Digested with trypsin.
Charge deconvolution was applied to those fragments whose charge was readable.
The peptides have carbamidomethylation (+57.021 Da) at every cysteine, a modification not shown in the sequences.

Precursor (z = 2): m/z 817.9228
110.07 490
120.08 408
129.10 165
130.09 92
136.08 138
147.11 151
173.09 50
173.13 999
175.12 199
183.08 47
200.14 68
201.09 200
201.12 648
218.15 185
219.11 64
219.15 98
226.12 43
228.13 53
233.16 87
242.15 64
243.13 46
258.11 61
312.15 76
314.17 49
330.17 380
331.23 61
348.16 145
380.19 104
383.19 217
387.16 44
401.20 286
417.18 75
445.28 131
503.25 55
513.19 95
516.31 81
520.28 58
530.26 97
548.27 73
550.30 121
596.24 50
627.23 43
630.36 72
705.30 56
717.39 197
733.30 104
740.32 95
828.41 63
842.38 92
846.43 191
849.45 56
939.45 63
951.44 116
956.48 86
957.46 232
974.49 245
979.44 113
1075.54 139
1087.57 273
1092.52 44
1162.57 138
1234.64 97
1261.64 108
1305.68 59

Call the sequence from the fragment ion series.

In neutral form, the 2+ precursor at m/z 817.9228 has a mass of 1633.831 Da.

Start at 19.018 (water plus a proton) and follow the y series from the C-terminus:
y1 147.11: +128.09 = K
y2 218.15: +71.04 = A
y3 331.23: +113.08 = L/I
y4 445.28: +114.05 = N
y5 516.31: +71.03 = A
y6 630.36: +114.05 = N
y7 717.39: +87.03 = S
y8 846.43: +129.04 = E
y9 974.49: +128.06 = Q
y10 1087.57: +113.08 = L/I
y11 1234.64: +147.07 = F
y12 1305.68: +71.04 = A
The whole peptide (MH+) lies 329.16 above the last y ion, matching a stretch of undetermined residues

In the b series, reading runs from the N-terminus and begins at a proton (1.007):
b2 201.12: +200.11 = maybe L/I + S, or T + V; order not shown
b3 330.17: +129.05 = E
b4 401.20: +71.03 = A
b5 548.27: +147.07 = F

Combined: <200.11>EAFLQESNANLAK. These steps give only the mass of each gap. I and L are not distinguished.

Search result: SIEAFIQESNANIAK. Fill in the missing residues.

The gap of 200.11 is SI, calculated 200.116.
Calculated mass 1633.831 Da; observed 1633.831 Da.

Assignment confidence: confident
Ion assignments:
* 173.13 = a2
* 201.12 = b2
* 120.08 = F immonium
* 330.17 = b3
* 401.20 = b4
* 1087.57 = y10
* 974.49 = y9
* 957.46 = y9-NH3
* 383.19 = b4-H2O
* 201.09 = internal EA
* 717.39 = y7
* 846.43 = y8
* 218.15 = y2
* 129.10 = y1-H2O
* 147.11 = y1
* 348.16 = internal EAF
* 445.28 = y4
* 530.26 = b5-H2O
* 1234.64 = y11
* 130.09 = y1-NH3
* 956.48 = y9-H2O
* 516.31 = y5
* 312.15 = b3-H2O
* 548.27 = b5
* 630.36 = y6
* 200.14 = y2-H2O
* 242.15 = internal IQ
* 219.11 = internal AF
* 828.41 = y8-H2O
* 258.11 = internal QE
* 331.23 = y3
* 1305.68 = y12
* 520.28 = a5
* 228.13 = internal NI
* 173.09 = internal EA-CO
* 314.17 = internal IEA
* 183.08 = internal EA-H2O
* 243.13 = internal IE
* 387.16 = internal SNAN